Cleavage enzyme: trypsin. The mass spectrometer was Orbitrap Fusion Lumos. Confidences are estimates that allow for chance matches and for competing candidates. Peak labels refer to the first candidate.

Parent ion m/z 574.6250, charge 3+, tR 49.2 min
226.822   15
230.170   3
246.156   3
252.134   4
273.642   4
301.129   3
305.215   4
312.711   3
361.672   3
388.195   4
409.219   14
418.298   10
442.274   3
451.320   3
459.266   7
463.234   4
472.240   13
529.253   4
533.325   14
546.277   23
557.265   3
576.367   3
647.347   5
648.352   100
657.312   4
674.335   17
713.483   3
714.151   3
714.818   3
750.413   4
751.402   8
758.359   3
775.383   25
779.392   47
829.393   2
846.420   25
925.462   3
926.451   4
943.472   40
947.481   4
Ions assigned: 246.156 -> y2 +AR; 409.219 -> y3 +Y; 546.277 -> y4 +H; 273.642 -> y4++; 674.335 -> y5 +Q; 775.383 -> y6 +T; 388.195 -> y6++; 846.420 -> y7 +A; 943.472 -> y8 +P; 472.240 -> y8++; 418.298 -> b1 +[+304.2071]-L; 533.325 -> b2 +D; 648.352 -> b3 +D; 779.392 -> b4 +M; 947.481 -> b6 +PA; 529.253 -> y4-NH3; 657.312 -> y5-NH3; 758.359 -> y6-NH3; 829.393 -> y7-NH3; 925.462 -> y8-H2O; 926.451 -> y8-NH3; 463.234 -> y8-H2O++; 301.129 -> internal HY; 305.215 -> tag ion
Putative peptide: [+304.2071]-LDDMPATQHYAR (99%)
Modifications: a TMTpro tag on the N-terminus
Chemical formula: C68[13C]7H117N19[15N]2O23S
Theoretical neutral mass: 1720.8527 Da
Precursor mass error: +0.2 ppm
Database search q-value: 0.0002
Neutral mass: 1720.853 Da
Residues the ladder does not order: A11-R12